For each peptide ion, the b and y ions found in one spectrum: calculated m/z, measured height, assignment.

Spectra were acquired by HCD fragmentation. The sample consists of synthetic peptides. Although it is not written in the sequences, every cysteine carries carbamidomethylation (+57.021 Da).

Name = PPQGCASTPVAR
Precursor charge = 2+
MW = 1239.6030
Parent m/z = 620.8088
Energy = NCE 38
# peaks
175.119   54 = y1,
195.113   23 = b2,
246.156   10 = y2,
323.171   12 = b3,
442.277   20 = y4,
572.282   50 = y11^2,
630.357   19 = y6,
701.394   29 = y7,
861.425   18 = y8,
918.446   100 = y9,
1046.505   38 = y10,
1143.557   55 = y11
END

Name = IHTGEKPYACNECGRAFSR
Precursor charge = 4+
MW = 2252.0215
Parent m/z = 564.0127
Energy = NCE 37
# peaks
175.119   6 = y1,
251.150   35 = b2,
262.151   1 = y2,
347.193   1 = y6^2,
352.198   3 = b3,
409.219   3 = y3,
427.208   6 = y7^2,
480.257   5 = y4,
491.730   2 = y8^2,
499.259   1 = b9^2,
529.898   8 = y13^3,
538.262   2 = b5,
548.751   8 = y9^2,
572.596   4 = y14^3,
628.767   22 = y10^2,
634.618   2 = y16^3,
664.285   44 = y11^2,
666.357   1 = b6,
668.300   13 = y17^3,
700.817   1 = b12^2,
745.817   30 = y12^2,
794.343   100 = y13^2,
853.410   1 = y7,
858.391   5 = y14^2,
951.423   3 = y16^2,
1001.947   1 = y17^2
END

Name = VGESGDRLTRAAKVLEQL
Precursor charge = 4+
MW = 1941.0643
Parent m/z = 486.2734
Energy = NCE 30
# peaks
132.102   6 = y1,
157.097   5 = b2,
260.160   3 = y2,
286.140   1 = b3,
373.172   1 = b4,
389.203   1 = y3,
466.624   1 = y12^3,
518.630   1 = b15^3,
523.974   1 = y14^3,
552.985   7 = y15^3,
561.644   1 = b16^3,
595.999   12 = y16^3,
604.331   3 = b17^3,
607.318   1 = b12^2,
615.006   100 = y17^3,
671.365   4 = b13^2,
720.900   1 = b14^2,
777.442   2 = b15^2,
814.405   1 = b8,
828.973   1 = y15^2,
841.963   1 = b16^2
END

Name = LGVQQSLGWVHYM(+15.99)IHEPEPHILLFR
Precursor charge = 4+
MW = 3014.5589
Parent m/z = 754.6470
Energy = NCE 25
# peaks
171.113   20 = b2,
175.119   7 = y1,
270.181   31 = b3,
398.240   40 = b4,
399.753   5 = y6^2,
435.271   4 = y3,
448.279   96 = y7^2,
526.298   25 = b5,
561.327   57 = y9^2,
603.325   4 = b11^2,
604.315   5 = y14^3,
613.330   13 = b6,
625.848   5 = y10^2,
632.314   9 = b16^3,
650.001   14 = y15^3,
661.440   13 = y5,
694.378   10 = y11^2,
707.679   6 = b18^3,
745.051   18 = y17^3,
764.058   84 = y18^3,
783.436   4 = b8,
785.716   10 = b20^3,
801.753   44 = y19^3,
823.411   6 = b21^3,
824.437   8 = y13^2,
830.763   100 = y20^3,
873.449   82 = y21^3,
883.446   8 = b15^2,
895.551   11 = y7,
905.969   8 = y14^2,
916.136   36 = y22^3,
947.967   24 = b16^2,
968.166   20 = y24^3,
969.515   5 = b9,
974.499   18 = y15^2,
1061.015   29 = b18^2,
1121.647   18 = y9
END